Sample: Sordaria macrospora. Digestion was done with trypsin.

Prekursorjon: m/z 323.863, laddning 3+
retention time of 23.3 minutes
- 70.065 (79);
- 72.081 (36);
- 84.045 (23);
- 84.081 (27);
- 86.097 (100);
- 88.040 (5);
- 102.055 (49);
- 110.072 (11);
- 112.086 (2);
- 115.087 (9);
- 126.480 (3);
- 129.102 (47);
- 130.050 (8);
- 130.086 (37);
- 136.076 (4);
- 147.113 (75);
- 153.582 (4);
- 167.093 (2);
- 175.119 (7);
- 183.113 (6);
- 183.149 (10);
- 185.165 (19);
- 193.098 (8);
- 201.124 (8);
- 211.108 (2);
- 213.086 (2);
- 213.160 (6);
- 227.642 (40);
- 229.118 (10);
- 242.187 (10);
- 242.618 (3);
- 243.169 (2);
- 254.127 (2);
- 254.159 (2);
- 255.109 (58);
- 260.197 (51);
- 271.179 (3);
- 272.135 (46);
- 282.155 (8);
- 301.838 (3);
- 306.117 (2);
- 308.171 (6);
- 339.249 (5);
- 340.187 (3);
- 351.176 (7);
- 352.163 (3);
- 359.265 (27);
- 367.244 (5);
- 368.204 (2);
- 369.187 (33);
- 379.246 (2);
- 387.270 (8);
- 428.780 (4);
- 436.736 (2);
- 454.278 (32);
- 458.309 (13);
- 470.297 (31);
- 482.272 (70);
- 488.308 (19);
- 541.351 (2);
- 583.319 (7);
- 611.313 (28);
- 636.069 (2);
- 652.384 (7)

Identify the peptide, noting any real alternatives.
DRPLEVLK
Estimated probability: 0.99

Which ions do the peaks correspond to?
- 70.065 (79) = immonium P;
- 72.081 (36) = immonium V;
- 84.045 (23) = immonium E-H2O;
- 84.081 (27) = immonium K-NH3;
- 86.097 (100) = immonium L/I;
- 88.040 (5) = a1+;
- 102.055 (49) = immonium E;
- 110.072 (11) = unknown;
- 112.086 (2) = immonium R-NH3;
- 115.087 (9) = unknown;
- 126.480 (3) = unknown;
- 129.102 (47) = y1-H2O+;
- 130.050 (8) = unknown;
- 130.086 (37) = y1-NH3+;
- 136.076 (4) = unknown;
- 147.113 (75) = y1+;
- 153.582 (4) = unknown;
- 167.093 (2) = unknown;
- 175.119 (7) = unknown;
- 183.113 (6) = unknown;
- 183.149 (10) = unknown;
- 185.165 (19) = int(VL-CO);
- 193.098 (8) = unknown;
- 201.124 (8) = int(EV-CO);
- 211.108 (2) = int(EV-H2O);
- 213.086 (2) = unknown;
- 213.160 (6) = int(VL);
- 227.642 (40) = unknown;
- 229.118 (10) = int(EV);
- 242.187 (10) = y2-H2O+;
- 242.618 (3) = unknown;
- 243.169 (2) = y2-NH3+;
- 254.127 (2) = b2-H2O+;
- 254.159 (2) = int(RP);
- 255.109 (58) = b2-NH3+;
- 260.197 (51) = y2+;
- 271.179 (3) = unknown;
- 272.135 (46) = b2+;
- 282.155 (8) = unknown;
- 301.838 (3) = unknown;
- 306.117 (2) = unknown;
- 308.171 (6) = unknown;
- 339.249 (5) = unknown;
- 340.187 (3) = int(PLE);
- 351.176 (7) = b3-H2O+;
- 352.163 (3) = b3-NH3+;
- 359.265 (27) = y3+;
- 367.244 (5) = int(RPL);
- 368.204 (2) = unknown;
- 369.187 (33) = b3+;
- 379.246 (2) = unknown;
- 387.270 (8) = unknown;
- 428.780 (4) = unknown;
- 436.736 (2) = unknown;
- 454.278 (32) = a4+;
- 458.309 (13) = unknown;
- 470.297 (31) = y4-H2O+;
- 482.272 (70) = b4+;
- 488.308 (19) = y4+;
- 541.351 (2) = unknown;
- 583.319 (7) = a5+;
- 611.313 (28) = b5+;
- 636.069 (2) = unknown;
- 652.384 (7) = unknown

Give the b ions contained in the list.
b2, b3, b4 and b5.

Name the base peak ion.
What appears at m/z 86.097 is immonium L/I, namely the immonium ion of leucine or isoleucine.

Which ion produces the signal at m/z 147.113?
m/z 147.113 is labelled y1+, which refers to the last residue (K), charge 1+.